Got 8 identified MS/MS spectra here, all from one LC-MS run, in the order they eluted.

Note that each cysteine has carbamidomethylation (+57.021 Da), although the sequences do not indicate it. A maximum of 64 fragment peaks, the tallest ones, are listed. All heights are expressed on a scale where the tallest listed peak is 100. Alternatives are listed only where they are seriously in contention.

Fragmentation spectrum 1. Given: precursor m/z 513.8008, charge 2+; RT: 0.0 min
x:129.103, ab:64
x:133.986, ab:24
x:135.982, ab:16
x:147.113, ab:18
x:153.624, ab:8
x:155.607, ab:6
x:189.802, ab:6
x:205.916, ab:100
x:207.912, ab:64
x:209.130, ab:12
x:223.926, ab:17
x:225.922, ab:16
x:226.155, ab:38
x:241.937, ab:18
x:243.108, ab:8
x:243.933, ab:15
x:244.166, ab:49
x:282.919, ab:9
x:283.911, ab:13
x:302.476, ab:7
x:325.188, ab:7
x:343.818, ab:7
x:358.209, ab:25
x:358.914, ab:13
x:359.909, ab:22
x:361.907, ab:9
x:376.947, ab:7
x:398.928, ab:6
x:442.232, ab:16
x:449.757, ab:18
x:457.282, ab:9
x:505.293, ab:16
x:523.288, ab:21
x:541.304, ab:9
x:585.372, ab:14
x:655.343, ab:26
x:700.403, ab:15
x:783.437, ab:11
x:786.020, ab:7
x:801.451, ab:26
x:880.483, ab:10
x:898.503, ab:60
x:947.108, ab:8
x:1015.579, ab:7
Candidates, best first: {"KPTDKVNPK": "near certain, 99%"}
Formula: C45H79N13O14
Calculated mass: 1025.5869 Da
Mass error: +0.1 ppm
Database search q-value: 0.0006
Order not fixed by the main ion series: none
What each peak is: 129.10 = y1-H2O | 898.50 = y8 | 244.17 = y2 | 226.16 = b2 | 801.45 = y7 | 655.34 = internal-PTDKVN | 358.21 = y3 | 449.76 = y8++ | 147.11 = y1 | 442.23 = b4 | 505.29 = precursor-NH3++ | 700.40 = y6 | 585.37 = y5 | 209.13 = b2-NH3 | 783.44 = b7 | 880.48 = b8 | 541.30 = internal-PTDKV | 457.28 = y4

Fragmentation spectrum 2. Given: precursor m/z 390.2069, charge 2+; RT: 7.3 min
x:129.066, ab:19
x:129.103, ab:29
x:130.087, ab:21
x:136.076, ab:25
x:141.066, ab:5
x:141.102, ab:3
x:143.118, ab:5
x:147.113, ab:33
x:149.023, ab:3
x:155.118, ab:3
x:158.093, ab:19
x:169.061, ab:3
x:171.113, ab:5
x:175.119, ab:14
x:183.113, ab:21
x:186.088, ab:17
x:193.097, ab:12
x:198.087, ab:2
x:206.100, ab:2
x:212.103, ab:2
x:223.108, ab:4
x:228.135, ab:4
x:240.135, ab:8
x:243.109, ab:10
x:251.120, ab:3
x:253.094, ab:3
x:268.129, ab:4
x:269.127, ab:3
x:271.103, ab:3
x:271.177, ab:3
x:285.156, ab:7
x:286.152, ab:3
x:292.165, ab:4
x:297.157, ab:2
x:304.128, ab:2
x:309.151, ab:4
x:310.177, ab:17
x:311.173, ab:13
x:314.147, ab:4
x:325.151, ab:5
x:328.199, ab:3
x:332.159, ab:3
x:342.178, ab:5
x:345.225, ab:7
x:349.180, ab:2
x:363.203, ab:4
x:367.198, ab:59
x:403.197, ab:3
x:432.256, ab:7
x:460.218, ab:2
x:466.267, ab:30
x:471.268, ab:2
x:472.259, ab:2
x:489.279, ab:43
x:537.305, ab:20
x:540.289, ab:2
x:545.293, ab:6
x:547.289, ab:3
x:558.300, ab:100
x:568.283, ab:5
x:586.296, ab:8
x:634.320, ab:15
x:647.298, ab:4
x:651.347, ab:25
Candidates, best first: {"GANAVGYK": "near certain, 99%"}
Formula: C34H54N10O11
Calculated mass: 778.3974 Da
Mass error: +2.4 ppm
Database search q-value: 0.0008
Order not fixed by the main ion series: G1-A2
What each peak is: 367.20 = y3 | 147.11 = y1 | 466.27 = y4 | 129.10 = y1-H2O | 136.08 = imm. Y | 651.35 = y6 | 130.09 = y1-NH3 | 537.31 = y5 | 129.07 = b2 | 310.18 = y2 | 634.32 = y6-NH3 | 243.11 = b3 | 285.16 = internal-NAV | 342.18 = internal-NAVG | 228.14 = internal-AVG | 292.17 = y2-H2O | 314.15 = b4 | 286.15 = a4

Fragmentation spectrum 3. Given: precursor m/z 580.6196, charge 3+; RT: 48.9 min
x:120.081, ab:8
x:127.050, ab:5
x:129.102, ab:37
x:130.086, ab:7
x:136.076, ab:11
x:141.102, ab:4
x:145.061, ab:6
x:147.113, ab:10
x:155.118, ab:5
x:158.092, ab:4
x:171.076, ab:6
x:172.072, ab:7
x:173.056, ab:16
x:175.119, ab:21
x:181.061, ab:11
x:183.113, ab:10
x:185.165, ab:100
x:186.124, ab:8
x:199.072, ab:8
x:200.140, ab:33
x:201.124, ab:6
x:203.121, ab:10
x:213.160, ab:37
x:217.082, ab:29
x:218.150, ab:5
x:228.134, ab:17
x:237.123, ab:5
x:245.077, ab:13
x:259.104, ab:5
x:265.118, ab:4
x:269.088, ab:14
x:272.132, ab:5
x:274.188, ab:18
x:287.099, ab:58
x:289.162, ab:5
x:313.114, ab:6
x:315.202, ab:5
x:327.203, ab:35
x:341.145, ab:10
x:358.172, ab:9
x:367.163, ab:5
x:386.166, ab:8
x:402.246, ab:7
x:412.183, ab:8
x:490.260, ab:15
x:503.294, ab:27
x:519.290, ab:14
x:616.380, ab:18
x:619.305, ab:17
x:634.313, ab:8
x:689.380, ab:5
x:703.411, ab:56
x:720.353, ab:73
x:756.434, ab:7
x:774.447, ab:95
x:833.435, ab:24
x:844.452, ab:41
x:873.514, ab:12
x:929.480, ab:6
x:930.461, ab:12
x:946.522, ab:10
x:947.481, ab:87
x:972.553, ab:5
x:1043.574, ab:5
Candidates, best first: {"DESTTYAKPIDSGLSR": "very likely, 90%"}
Formula: C73H118N20O29
Calculated mass: 1738.8374 Da
Mass error: -0.2 ppm
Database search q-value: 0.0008
Order not fixed by the main ion series: D1-E2, S3-Y6, P9-I10, S12-S15
What each peak is: 844.45 = y8 | 217.08 = a2 | 175.12 = y1 | 519.29 = y5 | 245.08 = b2 | 136.08 = imm. Y | 634.31 = y6 | 972.55 = y9 | 1043.57 = y10 | 158.09 = y1-NH3
Probably co-isolated: VINITESEVR (2+), giving 213.16 = b2 | 274.19 = y2 | 327.20 = b3 | 490.26 = y4 | 619.31 = y5 | 720.35 = y6 | 833.44 = y7 | 947.48 = y8

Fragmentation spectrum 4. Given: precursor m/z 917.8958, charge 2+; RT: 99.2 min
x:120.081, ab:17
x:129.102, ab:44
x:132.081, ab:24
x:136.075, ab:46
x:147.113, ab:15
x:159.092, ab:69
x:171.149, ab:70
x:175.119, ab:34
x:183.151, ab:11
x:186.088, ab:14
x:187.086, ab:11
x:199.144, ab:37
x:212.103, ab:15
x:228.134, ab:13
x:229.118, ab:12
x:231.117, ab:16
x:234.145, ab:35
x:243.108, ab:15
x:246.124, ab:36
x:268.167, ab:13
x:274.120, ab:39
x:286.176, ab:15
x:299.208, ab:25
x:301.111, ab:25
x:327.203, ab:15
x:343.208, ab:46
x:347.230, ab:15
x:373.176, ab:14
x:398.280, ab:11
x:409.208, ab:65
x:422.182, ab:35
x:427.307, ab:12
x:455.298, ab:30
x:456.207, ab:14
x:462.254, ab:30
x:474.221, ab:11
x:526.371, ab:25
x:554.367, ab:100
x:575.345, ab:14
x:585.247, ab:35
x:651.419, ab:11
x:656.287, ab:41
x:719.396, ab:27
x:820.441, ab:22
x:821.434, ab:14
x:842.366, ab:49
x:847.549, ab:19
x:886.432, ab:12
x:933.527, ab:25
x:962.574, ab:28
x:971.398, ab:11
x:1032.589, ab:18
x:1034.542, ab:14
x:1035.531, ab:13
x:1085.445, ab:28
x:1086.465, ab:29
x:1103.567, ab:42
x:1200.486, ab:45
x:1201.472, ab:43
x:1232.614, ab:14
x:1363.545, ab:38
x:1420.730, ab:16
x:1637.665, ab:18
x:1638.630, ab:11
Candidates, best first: {"VVSWYDNEWAYSCR": "near certain, 99%"}
Formula: C83H111N21O25S
Calculated mass: 1833.7781 Da
Mass error: -0.6 ppm
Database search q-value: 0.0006
Order not fixed by the main ion series: S12-C13
What each peak is: 171.15 = a2 | 159.09 = imm. W | 842.37 = y6 | 136.08 = imm. Y | 1200.49 = y9 | 656.29 = y5 | 1363.55 = y10 | 199.14 = b2 | 422.18 = y3 | 585.25 = y4 | 175.12 = y1 | 1085.45 = y8 | 286.18 = b3 | 268.17 = b3-H2O | 971.40 = y7

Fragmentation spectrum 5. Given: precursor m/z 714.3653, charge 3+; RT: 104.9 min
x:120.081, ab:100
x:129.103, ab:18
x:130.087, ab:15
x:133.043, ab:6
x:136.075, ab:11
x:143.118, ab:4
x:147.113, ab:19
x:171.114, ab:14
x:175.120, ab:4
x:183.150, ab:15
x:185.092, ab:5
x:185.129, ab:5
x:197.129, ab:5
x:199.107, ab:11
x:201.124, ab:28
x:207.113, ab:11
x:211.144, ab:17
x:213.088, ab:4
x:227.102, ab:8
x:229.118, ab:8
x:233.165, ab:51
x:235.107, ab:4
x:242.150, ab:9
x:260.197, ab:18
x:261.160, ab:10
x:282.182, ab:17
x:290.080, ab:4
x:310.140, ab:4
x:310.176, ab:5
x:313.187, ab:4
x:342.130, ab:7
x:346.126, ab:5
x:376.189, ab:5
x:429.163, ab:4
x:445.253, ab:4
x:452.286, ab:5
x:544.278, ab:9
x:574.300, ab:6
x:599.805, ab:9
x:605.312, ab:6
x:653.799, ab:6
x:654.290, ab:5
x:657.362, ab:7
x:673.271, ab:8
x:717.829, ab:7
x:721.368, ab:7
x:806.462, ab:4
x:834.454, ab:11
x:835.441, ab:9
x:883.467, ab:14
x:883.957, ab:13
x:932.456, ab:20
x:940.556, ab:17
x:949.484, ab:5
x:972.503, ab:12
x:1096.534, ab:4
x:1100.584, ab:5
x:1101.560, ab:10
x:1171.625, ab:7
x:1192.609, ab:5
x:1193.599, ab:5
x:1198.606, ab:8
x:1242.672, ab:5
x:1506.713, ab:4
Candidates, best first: {"FLDPPLHEFLPTETEDIK": "very likely, 90%"}
Formula: C100H149N21O31
Calculated mass: 2140.0728 Da
Mass error: +0.6 ppm
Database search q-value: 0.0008
Order not fixed by the main ion series: F1-L2, P4-E8, P11-E13, T14-D16
What each peak is: 120.08 = imm. F | 233.17 = a2 | 932.46 = y8 | 147.11 = y1 | 260.20 = y2 | 129.10 = y1-H2O | 130.09 = y1-NH3 | 883.47 = y15++ | 261.16 = b2 | 673.27 = internal-PTETED | 721.37 = internal-PPLHEF | 605.31 = y5 | 574.30 = internal-PPLHE | 376.19 = b3 | 1192.61 = y10 | 949.48 = b8 | 346.13 = internal-TED | 445.25 = internal-PPLH | 1096.53 = b9 | 310.14 = internal-DPP

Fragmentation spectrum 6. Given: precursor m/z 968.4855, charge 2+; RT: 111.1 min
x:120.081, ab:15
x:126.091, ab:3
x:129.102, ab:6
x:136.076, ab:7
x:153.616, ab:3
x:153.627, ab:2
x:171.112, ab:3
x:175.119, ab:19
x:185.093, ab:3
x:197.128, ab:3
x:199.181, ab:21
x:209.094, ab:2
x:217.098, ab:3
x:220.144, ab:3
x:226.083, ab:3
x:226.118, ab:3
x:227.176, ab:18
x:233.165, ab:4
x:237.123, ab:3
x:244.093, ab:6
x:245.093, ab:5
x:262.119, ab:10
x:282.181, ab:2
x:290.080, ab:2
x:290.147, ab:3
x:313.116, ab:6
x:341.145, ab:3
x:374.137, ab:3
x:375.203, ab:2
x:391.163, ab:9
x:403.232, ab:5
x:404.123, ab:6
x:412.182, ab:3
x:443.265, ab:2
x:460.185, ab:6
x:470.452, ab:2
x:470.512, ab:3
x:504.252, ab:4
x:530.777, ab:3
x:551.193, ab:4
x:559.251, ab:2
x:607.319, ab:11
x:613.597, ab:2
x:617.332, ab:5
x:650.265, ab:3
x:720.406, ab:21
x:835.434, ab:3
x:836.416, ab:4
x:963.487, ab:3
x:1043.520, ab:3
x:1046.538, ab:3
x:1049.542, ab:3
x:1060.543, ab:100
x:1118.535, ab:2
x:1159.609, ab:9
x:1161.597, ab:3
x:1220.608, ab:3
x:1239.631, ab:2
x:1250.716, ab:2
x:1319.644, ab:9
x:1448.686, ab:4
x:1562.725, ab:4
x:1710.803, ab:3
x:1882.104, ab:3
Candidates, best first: {"IIFNECVPQDLGFIDR": "near certain, 99%"}
Formula: C87H134N22O26S
Calculated mass: 1934.9560 Da
Mass error: +0.2 ppm
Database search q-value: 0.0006
Order not fixed by the main ion series: G12-F13
What each peak is: 1060.54 = y9 | 199.18 = a2 | 720.41 = y6 | 175.12 = y1 | 227.18 = b2 | 120.08 = imm. F | 607.32 = y5 | 262.12 = internal-FN | 391.16 = internal-FNE | 1319.64 = y11 | 1159.61 = y10 | 244.09 = internal-NE | 404.12 = internal-NEC | 617.33 = b5 | 403.23 = y3 | 1562.73 = y13 | 551.19 = internal-FNEC | 1448.69 = y12 | 226.12 = internal-PQ | 835.43 = y7 | 341.15 = internal-PQD | 530.78 = y9++ | 963.49 = y8 | 1043.52 = y9-NH3 | 171.11 = internal-LG | 290.15 = y2 | 226.08 = internal-NE-H2O | 197.13 = internal-VP | 375.20 = internal-IFN | 290.08 = internal-EC

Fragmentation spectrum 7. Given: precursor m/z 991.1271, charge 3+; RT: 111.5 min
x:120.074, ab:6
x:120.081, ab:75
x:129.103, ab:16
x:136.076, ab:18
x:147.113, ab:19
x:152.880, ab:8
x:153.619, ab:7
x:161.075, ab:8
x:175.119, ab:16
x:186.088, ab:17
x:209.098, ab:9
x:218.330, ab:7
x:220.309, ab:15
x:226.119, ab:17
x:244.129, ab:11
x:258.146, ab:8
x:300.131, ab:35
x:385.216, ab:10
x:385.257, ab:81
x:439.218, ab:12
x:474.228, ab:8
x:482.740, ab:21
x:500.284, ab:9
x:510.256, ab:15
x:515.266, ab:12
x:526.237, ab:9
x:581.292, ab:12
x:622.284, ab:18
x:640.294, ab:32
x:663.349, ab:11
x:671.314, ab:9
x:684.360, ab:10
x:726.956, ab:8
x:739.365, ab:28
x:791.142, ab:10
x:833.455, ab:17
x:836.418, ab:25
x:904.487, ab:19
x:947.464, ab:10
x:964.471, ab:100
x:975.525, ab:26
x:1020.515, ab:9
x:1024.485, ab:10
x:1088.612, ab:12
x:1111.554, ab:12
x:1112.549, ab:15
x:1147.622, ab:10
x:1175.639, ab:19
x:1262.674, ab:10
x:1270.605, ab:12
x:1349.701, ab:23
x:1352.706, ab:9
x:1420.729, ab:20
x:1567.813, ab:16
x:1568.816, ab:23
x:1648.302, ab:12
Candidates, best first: {"[-17.0265]-QDGDKLPVSTFVGMEDGTFPQGTAAYEK": "very likely, 90%"}
Formula: C131H195N31O46S
Calculated mass: 2970.3593 Da
Mass error: +0.1 ppm
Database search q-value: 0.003
Order not fixed by the main ion series: Q1-L6, P7-V8, S9-T10, F11-T18, P20-Q21, G22-T23, Y26-E27
What each peak is: 964.47 = y9 | 120.08 = imm. F | 640.29 = b6 | 739.37 = y7 | 836.42 = b8 | 482.74 = y9++ | 147.11 = y1 | 136.08 = imm. Y | 622.28 = b6-H2O | 186.09 = internal-QG | 226.12 = internal-PQ | 129.10 = y1-H2O | 1112.55 = y10 M+1 | 510.26 = y4 | 439.22 = y3 | 581.29 = y5 | 1111.55 = y10 | 244.13 = internal-DK | 1024.49 = b10 | 474.23 = y9-NH3++ | 258.15 = y2-H2O

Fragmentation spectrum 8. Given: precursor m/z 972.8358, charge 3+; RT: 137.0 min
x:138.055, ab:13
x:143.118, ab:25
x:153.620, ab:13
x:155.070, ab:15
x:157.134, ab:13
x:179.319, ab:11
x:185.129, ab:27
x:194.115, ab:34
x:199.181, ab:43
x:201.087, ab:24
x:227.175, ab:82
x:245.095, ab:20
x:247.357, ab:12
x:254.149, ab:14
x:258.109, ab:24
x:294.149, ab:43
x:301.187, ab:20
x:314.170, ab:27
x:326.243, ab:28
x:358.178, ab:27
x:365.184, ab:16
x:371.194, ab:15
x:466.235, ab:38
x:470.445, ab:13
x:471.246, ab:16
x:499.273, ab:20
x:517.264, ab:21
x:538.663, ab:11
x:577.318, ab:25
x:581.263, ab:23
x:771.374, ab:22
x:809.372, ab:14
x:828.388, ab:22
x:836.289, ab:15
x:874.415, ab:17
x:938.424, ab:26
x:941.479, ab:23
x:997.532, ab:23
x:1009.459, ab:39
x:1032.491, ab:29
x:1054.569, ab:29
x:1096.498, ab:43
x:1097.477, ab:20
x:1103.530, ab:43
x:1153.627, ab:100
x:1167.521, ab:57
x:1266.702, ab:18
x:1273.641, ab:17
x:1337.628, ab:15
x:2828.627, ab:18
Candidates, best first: {"ILVPM[+15.9949]INEAVGILAEGIASAEDIDTAM[+15.9949]K": "near certain, 99%"}
Formula: C126H214N30O44S2
Calculated mass: 2915.4872 Da
Mass error: -0.5 ppm
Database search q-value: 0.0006
Order not fixed by the main ion series: P4-A9, V10-G11, L13-E15, G16-I17, D22-I23, M27-K28
What each peak is: 1153.63 = b11 | 227.18 = b2 | 1167.52 = y11 | 199.18 = a2 | 1103.53 = y11-CH4SO | 1096.50 = y10 | 294.15 = y2 | 1009.46 = y9 | 466.24 = y4 | 1032.49 = y10-CH4SO | 326.24 = b3 | 185.13 = internal-LA | 358.18 = internal-PM[+15.9949]I | 314.17 = internal-LAE | 938.42 = y8 | 258.11 = internal-AEG | 201.09 = internal-EA | 581.26 = y5 | 997.53 = b9 | 517.26 = y5-CH4SO | 245.10 = internal-PM[+15.9949] | 301.19 = y3-CH4SO | 1266.70 = b12 | 874.42 = y8-CH4SO | 365.18 = y3 | 371.19 = internal-LAEG | 1337.63 = y13 | 809.37 = y7 | 157.13 = internal-LA-CO

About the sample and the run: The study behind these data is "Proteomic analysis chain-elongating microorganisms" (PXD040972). Proteins were digested with trypsin. Note that the data were acquired on Q Exactive with HCD fragmentation.